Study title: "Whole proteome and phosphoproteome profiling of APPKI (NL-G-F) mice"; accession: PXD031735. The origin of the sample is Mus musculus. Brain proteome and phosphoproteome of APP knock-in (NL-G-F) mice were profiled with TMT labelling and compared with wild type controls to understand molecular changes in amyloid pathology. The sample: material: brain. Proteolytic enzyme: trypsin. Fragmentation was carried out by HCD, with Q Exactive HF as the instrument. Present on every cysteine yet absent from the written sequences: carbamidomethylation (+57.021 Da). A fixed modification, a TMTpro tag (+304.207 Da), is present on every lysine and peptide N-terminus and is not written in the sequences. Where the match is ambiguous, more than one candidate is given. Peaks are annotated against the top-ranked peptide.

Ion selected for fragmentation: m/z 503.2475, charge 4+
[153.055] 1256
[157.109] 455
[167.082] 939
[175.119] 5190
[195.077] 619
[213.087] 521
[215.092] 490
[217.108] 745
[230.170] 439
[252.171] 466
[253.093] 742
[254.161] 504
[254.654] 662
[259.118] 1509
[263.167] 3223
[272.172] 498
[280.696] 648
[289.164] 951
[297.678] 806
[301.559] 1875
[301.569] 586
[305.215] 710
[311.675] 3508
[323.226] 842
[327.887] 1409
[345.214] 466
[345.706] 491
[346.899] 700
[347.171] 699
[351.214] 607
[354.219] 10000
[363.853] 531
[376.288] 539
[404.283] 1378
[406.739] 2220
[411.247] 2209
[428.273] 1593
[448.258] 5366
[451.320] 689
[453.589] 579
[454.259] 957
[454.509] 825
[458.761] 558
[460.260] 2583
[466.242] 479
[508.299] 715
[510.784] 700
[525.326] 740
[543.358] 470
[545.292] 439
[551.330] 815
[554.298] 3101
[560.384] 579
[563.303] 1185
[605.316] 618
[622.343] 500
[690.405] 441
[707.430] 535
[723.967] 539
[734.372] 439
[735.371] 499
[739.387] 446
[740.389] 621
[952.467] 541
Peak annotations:
mz,ion
157.109,y1-18
175.119,y1
213.087,internal PD
253.093,internal HD
254.161,internal PR
254.654,y4-17^2
263.167,y4^2
280.696,b2^2
297.678,y5-98^2
305.215,intact tag
351.214,internal PPR
354.219,y6-98^2
376.288,a1
404.283,b1
406.739,b4^2
411.247,y3-17
428.273,y3
448.258,b5-98^2
460.260,y8-98^2
508.299,y4-17
525.326,y4
543.358,b2-17
554.298,b7-98^2
560.384,b2
707.430,y6-98
Best match: VRHDT[Phospho]PDLS[Phospho]PPRR
Match probability: 99%
Mods: phosphorylation on T5 and phosphorylation on S9 | Elemental formula: C73[13C]7H135N25[15N]2O29P2 | Error: +1.9 ppm | Intensity explained: 60% | Bonds covered: 6 of 12 | Protein match: BUD13 homolog (Bud13, Q8R149) | Measured neutral mass: 2008.961 Da | Order taken from the database: H3-D4, T5-S9, P11-R12